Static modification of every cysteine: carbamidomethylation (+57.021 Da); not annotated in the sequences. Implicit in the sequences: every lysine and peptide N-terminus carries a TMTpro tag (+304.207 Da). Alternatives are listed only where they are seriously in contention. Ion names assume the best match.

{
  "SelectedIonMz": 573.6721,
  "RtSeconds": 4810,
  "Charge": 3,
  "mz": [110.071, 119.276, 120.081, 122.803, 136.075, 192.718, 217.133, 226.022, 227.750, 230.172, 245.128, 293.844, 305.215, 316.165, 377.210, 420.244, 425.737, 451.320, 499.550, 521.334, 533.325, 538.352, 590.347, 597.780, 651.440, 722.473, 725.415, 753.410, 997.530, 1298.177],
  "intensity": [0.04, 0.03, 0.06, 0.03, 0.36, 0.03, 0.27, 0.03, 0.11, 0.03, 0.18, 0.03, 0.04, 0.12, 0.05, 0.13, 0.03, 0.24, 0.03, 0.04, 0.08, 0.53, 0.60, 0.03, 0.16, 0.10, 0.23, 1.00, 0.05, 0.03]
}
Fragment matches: {"753.410": "b4", "590.347": "b3", "538.352": "y2", "136.075": "imm Y", "217.133": "internal PF-CO", "451.320": "y1", "725.415": "a4", "245.128": "internal PF", "651.440": "y3", "420.244": "b1", "316.165": "internal PFA", "722.473": "y4", "533.325": "b2", "120.081": "imm F", "997.530": "b6", "305.215": "cleaved tag"}
Putative peptide: DLGYPFALSK [0.99]
PTMs: only the fixed ones
Elemental formula: C69[13C]14H129N13[15N]4O21
Intensity explained: 88%
Backbone bonds with an ion: 8 of 9
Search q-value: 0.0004
From protein: Kinetochore protein NDC80 homolog (NDC80, O14777)
Measured neutral mass: 1717.994 Da

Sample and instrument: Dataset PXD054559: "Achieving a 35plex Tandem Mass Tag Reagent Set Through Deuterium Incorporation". Biological source: Homo sapiens. The sample: material: cells. Digestion of the proteins employed trypsin. Dissociation method: HCD.